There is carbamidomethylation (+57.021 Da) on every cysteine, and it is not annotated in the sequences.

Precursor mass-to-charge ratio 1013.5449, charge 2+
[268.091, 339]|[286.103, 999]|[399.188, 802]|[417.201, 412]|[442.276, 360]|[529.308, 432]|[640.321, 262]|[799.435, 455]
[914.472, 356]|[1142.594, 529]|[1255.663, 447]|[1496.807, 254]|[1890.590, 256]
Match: DTSLIQLLEVDQAASPVAR
Assignment confidence: 90%
Elemental formula: C87H148N24O31
Calculated monoisotopic mass: 2025.0742 Da
Precursor error: +0.5 ppm
Matched intensity: 90%
Backbone bonds with an ion: 8 of 18
Measured neutral mass: 2025.075 Da
Labelled peaks:
y4: 442.276
y5: 529.308
y8: 799.435
y9: 914.472
y11: 1142.594
y12: 1255.663
y14: 1496.807
b4: 417.201
b3-18: 286.103
b4-18: 399.188
b6-18: 640.321

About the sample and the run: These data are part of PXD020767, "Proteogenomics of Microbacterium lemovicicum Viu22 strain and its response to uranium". Biological source: Microbacterium sp. LEw-1055. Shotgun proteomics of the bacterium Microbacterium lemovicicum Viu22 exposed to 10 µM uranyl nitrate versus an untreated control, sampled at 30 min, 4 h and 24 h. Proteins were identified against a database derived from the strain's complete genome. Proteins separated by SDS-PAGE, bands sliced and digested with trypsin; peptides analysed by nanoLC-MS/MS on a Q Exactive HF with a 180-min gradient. Sample conditions: strain: Viu22. The digestion used trypsin. Analysis was carried out on Q Exactive HF.